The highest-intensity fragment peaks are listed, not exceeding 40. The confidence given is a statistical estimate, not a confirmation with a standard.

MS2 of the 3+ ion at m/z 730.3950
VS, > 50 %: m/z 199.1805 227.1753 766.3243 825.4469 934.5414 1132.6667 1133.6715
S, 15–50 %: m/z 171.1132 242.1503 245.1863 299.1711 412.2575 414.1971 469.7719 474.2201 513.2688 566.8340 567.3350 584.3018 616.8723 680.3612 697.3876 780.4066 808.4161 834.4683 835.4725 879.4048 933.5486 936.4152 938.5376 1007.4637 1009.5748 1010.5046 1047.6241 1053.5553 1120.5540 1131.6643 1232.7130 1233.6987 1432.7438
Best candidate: VADNLAIQLAAVTEDKYEIL (confidence 99%)
Calculated mass: 2188.1627 Da; Precursor error: +0.2 ppm; Share of listed intensity explained: 40%; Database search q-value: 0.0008; Protein: Interleukin enhancer-binding factor 3 (ILF3, Q12906); Species: Homo sapiens; Cleavage: one end was not made by the enzyme; Stretches of unproven order: V1-A2, D3-L5, A11-V12, T13-E14, D15-E18
Peaks accounted for: [(171.1132, "b2"), (227.1753, "y2-H2O"), (242.1503, "int(AAV)"), (245.1863, "y2"), (299.1711, "int(NLA)"), (412.2575, "int(NLAI)"), (414.1971, "int(ADNL)"), (474.2201, "int(TEDK)"), (513.2688, "b5"), (584.3018, "b6"), (680.3612, "b7-NH3"), (697.3876, "b7"), (780.4066, "y6"), (808.4161, "b8-NH3"), (825.4469, "b8"), (938.5376, "b9"), (1009.5748, "b10"), (1010.5046, "y8")]

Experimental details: The sample under study is from Homo sapiens. Experimental condition: material: cells; extract: anti-Flag immunoprecipitation. Enzyme: trypsin. How were the spectra acquired? On Q Exactive HF, using HCD.